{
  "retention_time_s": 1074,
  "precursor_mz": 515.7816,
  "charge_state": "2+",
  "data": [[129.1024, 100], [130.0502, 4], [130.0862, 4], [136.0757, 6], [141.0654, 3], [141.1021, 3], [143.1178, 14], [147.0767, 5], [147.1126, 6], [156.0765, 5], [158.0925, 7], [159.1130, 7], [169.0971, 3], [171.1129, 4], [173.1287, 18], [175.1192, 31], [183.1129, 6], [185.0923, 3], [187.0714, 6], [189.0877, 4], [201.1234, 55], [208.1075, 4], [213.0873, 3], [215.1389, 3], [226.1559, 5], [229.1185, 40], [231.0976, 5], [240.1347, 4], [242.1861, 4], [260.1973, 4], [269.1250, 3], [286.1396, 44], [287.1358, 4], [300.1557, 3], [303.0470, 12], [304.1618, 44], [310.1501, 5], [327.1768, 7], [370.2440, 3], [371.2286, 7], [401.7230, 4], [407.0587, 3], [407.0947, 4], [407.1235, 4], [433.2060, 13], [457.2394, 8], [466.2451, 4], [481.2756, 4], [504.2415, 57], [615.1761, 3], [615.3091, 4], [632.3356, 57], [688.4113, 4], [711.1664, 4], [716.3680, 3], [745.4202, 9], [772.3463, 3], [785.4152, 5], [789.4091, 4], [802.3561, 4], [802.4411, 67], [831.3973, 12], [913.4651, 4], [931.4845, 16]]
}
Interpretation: VEGLKAEER [99%]
PTMs: none; Chemical formula: C43H75N13O16; Theoretical neutral mass: 1029.5455 Da; Precursor error: +3.1 ppm; Explained intensity: 64%; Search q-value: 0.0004; Measured neutral mass: 1029.549 Da; Termini: one end was not made by the enzyme; Order taken from the database: none
Peak identities:
y1 +R: 175.1192
y2 +E: 304.1618
y3 +E: 433.2060
y4 +A: 504.2415
y5 +K: 632.3356
y6 +L: 745.4202
y7 +G: 802.4411
y7^2+: 401.7230
y8 +E: 931.4845
y8^2+: 466.2451
b2 +VE: 229.1185
b3 +G: 286.1396
y1-NH3: 158.0925
y2-NH3: 287.1358
y5-NH3: 615.3091
y7-NH3: 785.4152
y8-H2O: 913.4651
y8-H2O^2+: 457.2394
a2: 201.1234
internal-GL-CO: 143.1178
internal-GL: 171.1129
internal-EG: 187.0714
internal-LK: 242.1861
internal-EGL: 300.1557
internal-GLKA: 370.2440

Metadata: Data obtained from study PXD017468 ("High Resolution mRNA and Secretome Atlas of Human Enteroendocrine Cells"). The sample is from Homo sapiens. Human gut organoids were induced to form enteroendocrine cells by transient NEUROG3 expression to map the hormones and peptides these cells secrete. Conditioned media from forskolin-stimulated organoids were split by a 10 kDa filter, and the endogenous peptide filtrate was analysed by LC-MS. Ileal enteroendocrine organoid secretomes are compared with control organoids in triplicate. Sample details: material: organoid conditioned medium; treatment: forskolin; dose: 10 µM; time: 24 h secretion after 5 days differentiation; extract: 10 kDa filtrate, endogenous peptides. The digestion used trypsin. How were the spectra acquired? On Q Exactive HF, using HCD.